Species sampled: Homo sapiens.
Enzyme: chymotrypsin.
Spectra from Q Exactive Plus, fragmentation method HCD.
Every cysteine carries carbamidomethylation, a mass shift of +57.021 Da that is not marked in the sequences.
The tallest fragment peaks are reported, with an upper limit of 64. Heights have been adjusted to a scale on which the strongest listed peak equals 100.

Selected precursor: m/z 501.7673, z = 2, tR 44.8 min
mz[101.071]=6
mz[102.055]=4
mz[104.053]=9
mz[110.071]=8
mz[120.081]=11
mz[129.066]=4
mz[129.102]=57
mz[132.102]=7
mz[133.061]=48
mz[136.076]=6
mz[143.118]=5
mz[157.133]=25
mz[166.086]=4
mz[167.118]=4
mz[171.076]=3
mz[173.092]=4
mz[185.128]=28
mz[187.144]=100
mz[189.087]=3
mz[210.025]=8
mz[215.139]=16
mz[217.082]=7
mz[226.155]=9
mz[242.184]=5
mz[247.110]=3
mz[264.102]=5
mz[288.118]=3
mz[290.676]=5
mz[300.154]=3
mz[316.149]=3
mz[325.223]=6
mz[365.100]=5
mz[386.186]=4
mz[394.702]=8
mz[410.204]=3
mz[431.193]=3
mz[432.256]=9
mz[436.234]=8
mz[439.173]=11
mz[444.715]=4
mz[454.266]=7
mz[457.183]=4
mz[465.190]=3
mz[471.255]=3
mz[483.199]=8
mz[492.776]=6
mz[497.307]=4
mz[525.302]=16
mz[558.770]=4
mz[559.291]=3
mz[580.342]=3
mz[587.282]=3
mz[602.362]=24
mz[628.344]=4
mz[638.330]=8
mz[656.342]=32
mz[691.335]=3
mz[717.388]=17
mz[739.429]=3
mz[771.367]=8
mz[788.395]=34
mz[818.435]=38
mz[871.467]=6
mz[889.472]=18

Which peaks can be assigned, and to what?
102.06: imm. E
104.05: imm. M
133.06: y1
187.14: a2
215.14: b2
264.10: y2
300.15: internal VEA
325.22: internal PKV
386.19: y7-NH3^2
394.70: y7^2
431.19: internal VEAM
454.27: internal PKVE
525.30: internal PKVEA
656.34: internal PKVEAM
691.34: y6
739.43: b7
771.37: y7-NH3
788.40: y7

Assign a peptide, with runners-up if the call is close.
TLPKVEAMN
Estimated probability: 90%

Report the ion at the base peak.
m/z 187.144 is assigned as a2, that is, the first 2 residues (TL), charge 1+, minus CO.

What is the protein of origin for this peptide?
X-ray repair cross-complementing protein 6 (XRCC6, P12956), residues 507 to 515.

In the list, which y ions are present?
y1, y2, y6 and y7.